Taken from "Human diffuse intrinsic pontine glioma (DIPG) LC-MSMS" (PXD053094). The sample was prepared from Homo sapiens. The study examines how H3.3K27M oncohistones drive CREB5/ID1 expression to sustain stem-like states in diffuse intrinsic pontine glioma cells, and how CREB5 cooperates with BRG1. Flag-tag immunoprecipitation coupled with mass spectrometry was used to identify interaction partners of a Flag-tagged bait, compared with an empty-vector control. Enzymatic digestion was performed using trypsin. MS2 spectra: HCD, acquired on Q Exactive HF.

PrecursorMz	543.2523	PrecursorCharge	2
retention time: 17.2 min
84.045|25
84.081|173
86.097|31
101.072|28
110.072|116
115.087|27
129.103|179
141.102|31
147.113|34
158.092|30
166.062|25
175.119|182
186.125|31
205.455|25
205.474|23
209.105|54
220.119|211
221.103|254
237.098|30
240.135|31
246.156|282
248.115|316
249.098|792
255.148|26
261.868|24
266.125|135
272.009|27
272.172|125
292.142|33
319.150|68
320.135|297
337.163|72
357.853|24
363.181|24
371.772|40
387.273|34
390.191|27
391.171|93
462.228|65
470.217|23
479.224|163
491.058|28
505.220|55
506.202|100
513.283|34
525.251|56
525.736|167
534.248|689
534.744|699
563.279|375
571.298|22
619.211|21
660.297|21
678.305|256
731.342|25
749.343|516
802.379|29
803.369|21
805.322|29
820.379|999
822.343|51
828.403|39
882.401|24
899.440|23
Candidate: QHAADTSEAR (confidence 99%)
Mods: none
Formula: C42H68N16O18
Calculated monoisotopic mass: 1084.4897 Da
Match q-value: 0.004
Source protein: SPATS2-like protein (SPATS2L, Q9NUQ6)
Taxon: Homo sapiens
Observed mass: 1084.490 Da
Order not fixed by the main ion series: S7-E8
Fragment annotation: {"820.379": "y8", "249.098": "b2-NH3", "534.744": "precursor-NH3++", "534.248": "precursor-H2O++", "749.343": "y7", "563.279": "y5", "248.115": "b2-H2O", "320.135": "b3-NH3", "246.156": "y2", "678.305": "y6", "175.119": "y1", "479.224": "y9++", "266.125": "b2", "110.072": "imm H", "506.202": "b5-NH3", "391.171": "b4-NH3", "337.163": "b3", "319.150": "b3-H2O", "462.228": "y4", "505.220": "b5-H2O", "209.105": "internal-HA", "822.343": "b8-H2O", "158.092": "y1-NH3", "101.072": "a1", "390.191": "b4-H2O", "84.045": "imm E-H2O", "470.217": "y9-H2O++", "660.297": "y6-H2O"}